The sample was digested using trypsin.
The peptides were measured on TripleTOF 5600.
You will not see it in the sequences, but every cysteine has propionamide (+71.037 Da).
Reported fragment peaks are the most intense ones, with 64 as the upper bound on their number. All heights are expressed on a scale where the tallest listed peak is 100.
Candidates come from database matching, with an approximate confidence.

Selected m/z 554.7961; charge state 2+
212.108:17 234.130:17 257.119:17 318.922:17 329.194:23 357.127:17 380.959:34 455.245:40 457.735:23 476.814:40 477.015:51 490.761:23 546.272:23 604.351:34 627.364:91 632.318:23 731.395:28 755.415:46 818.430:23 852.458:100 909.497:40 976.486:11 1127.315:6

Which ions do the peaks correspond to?
329.194 (y3 +GPR), 627.364 (y6 +GLQ), 755.415 (y7 +Q), 852.458 (y8 +P), 909.497 (y9 +G), 455.245 (y9++), 490.761 (y10++ +A), 546.272 (parent-NH3++)

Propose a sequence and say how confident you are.
1. GAAGPQGLQGPR [99%]

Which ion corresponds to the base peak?
mz=852.458; ion=y8; description=the last 8 residues (PQGLQGPR), charge 1+

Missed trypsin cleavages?
The peptide contains none.